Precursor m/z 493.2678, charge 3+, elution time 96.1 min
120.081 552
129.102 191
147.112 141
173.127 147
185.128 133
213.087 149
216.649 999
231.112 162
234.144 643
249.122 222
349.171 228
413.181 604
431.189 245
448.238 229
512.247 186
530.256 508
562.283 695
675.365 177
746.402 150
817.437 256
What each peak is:
imm. F: 120.081
y1-H2O: 129.102
y1: 147.112
int. LA: 185.128
y2: 234.144
a2: 249.122
y3: 349.171
b4-H2O: 431.189
y4: 448.238
b5-H2O: 530.256
y5: 562.283
y6: 675.365
y7: 746.402
y8: 817.437
Best candidate: EFATVLAALNVDSK, near certain
PTMs: none
Calculated mass: 1476.7824 Da
Mass error: -0.6 ppm
Cleavages seen: 8 of 13
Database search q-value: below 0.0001
Protein: Large ribosomal subunit protein uL4 (rplD, A0AAX1K1J5)
Protein positions: 138-151
Protein's organism: Streptococcus mutans
Measured neutral mass: 1476.782 Da
Order taken from the database: E1-L6

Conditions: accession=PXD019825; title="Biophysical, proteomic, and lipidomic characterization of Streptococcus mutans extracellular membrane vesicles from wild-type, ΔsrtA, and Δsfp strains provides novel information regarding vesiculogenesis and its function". Origin (species): Streptococcus mutans serotype C. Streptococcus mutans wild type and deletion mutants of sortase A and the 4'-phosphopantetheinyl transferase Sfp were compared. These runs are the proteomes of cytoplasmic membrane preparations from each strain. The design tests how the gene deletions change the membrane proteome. Sample details: material: cytoplasmic membrane; medium: Terleckyj defined medium; genotype: sfp deletion. Enzyme: trypsin. Data acquired on Q Exactive HF.